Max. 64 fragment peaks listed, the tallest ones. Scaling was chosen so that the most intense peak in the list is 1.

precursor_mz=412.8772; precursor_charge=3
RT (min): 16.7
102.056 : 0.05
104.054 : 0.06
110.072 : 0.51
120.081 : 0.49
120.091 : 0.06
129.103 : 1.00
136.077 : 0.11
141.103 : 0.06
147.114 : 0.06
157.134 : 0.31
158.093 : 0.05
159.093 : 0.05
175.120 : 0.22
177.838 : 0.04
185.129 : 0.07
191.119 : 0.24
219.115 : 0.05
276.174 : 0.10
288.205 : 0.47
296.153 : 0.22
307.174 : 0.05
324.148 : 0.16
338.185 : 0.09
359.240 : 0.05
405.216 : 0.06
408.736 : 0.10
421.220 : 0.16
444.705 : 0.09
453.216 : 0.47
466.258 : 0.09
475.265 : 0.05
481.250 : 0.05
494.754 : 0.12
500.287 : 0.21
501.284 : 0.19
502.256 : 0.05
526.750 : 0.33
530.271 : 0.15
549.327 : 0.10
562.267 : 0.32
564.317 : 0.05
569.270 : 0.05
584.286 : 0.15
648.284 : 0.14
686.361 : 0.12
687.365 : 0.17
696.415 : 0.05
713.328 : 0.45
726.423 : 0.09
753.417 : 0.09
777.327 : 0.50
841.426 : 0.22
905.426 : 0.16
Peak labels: 175.120 (y1 +R), 338.185 (y2 +Y), 648.284 (y4 +M[+15.9949]Y), 777.327 (y5 +E), 905.426 (y6 +K), 453.216 (y6 2+), 526.750 (y7 2+ +F), 562.267 (y8 2+ +A), 185.129 (b2 +LA), 158.093 (y1-NH3), 584.286 (y4-CH4SO), 713.328 (y5-CH4SO), 841.426 (y6-CH4SO), 421.220 (y6-CH4SO 2+), 444.705 (y6-NH3 2+), 494.754 (y7-CH4SO 2+), 530.271 (y8-CH4SO 2+), 157.134 (a2), 405.216 (internal-FKE), 102.056 (Imm-E), 104.054 (Imm-M), 120.081 (Imm-F), 136.077 (Imm-Y)
Sequence: LAFKEM[+15.9949]YYR [confident, 99%]
Mods: oxidation on M6; Elemental formula: C58H85N13O15S; Backbone bonds with an ion: 7 of 8; Protein match: FAD-dependent pyridine nucleotide-disulfide oxidoreductase (DEACI_0789, A0A8S0WHM5); Location: 396-404; Species: Acididesulfobacillus acetoxydans

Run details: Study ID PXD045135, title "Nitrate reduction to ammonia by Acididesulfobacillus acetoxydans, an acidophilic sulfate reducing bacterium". Organism of origin: Acididesulfobacillus acetoxydans. Conditions of this sample: strain: DSM 29876; material: cells; medium: anoxic basal medium with glycerol and yeast extract; time: mid-exponential phase; treatment: nitrate as electron acceptor (20 mM nitrate). The enzyme used for digestion was trypsin. Instrument = Orbitrap Exploris 480; fragmentation = HCD.